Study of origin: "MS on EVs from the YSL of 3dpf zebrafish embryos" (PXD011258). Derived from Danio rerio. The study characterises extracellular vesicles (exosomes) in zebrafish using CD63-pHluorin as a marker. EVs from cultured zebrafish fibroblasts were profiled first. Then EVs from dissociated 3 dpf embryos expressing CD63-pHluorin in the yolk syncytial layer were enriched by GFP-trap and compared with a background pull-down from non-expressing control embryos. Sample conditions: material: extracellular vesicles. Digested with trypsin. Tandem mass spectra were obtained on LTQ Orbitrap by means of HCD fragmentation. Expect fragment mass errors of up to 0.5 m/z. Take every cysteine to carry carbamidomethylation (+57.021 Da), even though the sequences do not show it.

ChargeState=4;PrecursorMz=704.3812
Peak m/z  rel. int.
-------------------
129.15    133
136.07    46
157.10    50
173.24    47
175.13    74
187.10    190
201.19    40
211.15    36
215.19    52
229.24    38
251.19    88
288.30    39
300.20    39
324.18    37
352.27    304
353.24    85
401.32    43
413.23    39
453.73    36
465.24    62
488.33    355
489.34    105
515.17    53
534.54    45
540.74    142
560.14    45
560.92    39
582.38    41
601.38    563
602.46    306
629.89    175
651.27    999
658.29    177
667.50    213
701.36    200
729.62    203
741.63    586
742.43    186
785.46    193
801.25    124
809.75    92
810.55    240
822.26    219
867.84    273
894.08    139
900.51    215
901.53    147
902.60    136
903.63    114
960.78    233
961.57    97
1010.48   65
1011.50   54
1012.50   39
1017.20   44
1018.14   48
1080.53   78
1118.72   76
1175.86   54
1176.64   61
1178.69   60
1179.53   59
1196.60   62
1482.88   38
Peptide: TLHLDDSIDSVHPIQDKDAILSILR
Confidence: very strong
Not ruled out: nothing close
Mods: none; Formula: C123H204N34O41; Explained intensity: 53%; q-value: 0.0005; Taxon: Danio rerio; Observed mass: 2813.496 Da
Peak assignments:
y1 175.13
y2 288.30
y3 401.32
y3^2+ 201.19
y4 488.33
y5 601.38
y7 785.46
y8 900.51
y13^2+ 741.63
y14^2+ 809.75
y17^2+ 960.78
y18^2+ 1017.20
y21^2+ 1175.86
y23^3+ 867.84
b2 215.19
b3 352.27
b4 465.24
b9 1010.48
b11 1196.60
b12^2+ 667.50
b16^2+ 894.08
y1-H2O 157.10
b12-H2O^2+ 658.29
a2 187.10
a3 324.18
b19^3+ or y19-H2O^3+ 701.36
b3 iso1 353.24
y4 iso1 489.34
y8 iso1 901.53